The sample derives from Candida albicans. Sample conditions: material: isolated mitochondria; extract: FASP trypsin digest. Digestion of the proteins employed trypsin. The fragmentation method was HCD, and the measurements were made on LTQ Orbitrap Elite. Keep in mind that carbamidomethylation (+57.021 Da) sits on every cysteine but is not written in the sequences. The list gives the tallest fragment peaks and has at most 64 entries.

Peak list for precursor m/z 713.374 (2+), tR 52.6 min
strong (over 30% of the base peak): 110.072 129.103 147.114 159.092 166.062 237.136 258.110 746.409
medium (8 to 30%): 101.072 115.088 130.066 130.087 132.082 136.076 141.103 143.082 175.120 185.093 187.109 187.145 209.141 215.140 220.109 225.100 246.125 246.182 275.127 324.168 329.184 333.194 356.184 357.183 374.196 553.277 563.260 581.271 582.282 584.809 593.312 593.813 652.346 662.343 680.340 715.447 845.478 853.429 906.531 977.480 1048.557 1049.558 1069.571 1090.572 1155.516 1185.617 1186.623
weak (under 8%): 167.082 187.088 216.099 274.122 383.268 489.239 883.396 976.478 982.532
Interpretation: AADVSHVPTNSTVK
Probability correct: 0.99
Modifications: none
Chemical formula: C60H100N18O22
Share of listed intensity explained: 41%
From protein: Malate dehydrogenase (MDH1-1, Q5AMP4)
Position in protein: 58-71
Observed mass: 1424.733 Da
Termini: one end was not made by the enzyme
Fragment annotation: 147.114 [y1] | 246.182 [y2] | 746.409 [y7] | 845.478 [y8] | 982.532 [y9] | 1069.571 [y10] | 143.082 [b2] | 258.110 [b3] | 581.271 [b6] | 680.340 [b7] | 129.103 [y1-H2O] | 130.087 [y1-NH3] | 563.260 [b6-H2O] | 115.088 [a2] | 553.277 [a6] | 652.346 [a7] | 324.168 [int VSH] | 110.072 [immonium H]